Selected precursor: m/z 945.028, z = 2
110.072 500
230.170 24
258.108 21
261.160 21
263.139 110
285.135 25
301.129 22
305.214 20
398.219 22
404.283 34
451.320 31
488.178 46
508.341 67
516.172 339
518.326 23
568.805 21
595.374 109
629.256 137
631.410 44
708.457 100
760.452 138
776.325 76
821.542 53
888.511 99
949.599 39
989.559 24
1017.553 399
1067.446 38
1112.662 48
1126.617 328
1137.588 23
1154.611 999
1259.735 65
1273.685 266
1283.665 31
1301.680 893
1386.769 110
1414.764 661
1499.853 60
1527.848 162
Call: (+304.21)-VNLEQEHFLIVPF, 99%
Modifications: a TMTpro tag on the N-terminus | Elemental formula: C84[13C]7H138N18[15N]2O23 | Monoisotopic mass: 1888.0419 Da | Explained intensity: 81% | Cleavages seen: 11 of 12 | Taxon: Python bivittatus | Termini: one end was not made by the enzyme | Stretches of unproven order: P12-F13
Assignments: imm. H (110.072), int EQ (258.108), int FL (261.160), y2+ (263.139), int HF (285.135), tag ion (305.214), int HFL (398.219), b1+ (404.283), b2+ (518.326), b7-H2O++ (568.805), b3+ (631.410), b4+ (760.452), b5+ (888.511), a6+ (989.559), b6+ (1017.553), a7+ (1126.617), b7-NH3+ (1137.588), b7+ (1154.611), a8+ (1273.685), b8-H2O+ (1283.665), b8+ (1301.680), a9+ (1386.769), b9+ (1414.764), a10+ (1499.853), b10+ (1527.848)

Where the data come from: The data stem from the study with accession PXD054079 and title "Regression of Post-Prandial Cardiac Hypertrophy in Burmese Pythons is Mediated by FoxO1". In terms of species, the sample is from Python bivittatus. Sample details: material: heart ventricle tissue; mixed: pooled feeding timepoints (TMT multiplex). Enzymatic digestion was performed using trypsin. These spectra were measured on Q Exactive HF-X. Peaks come from MaxQuant's processed lists, in which most multiply charged fragments are given as 1+.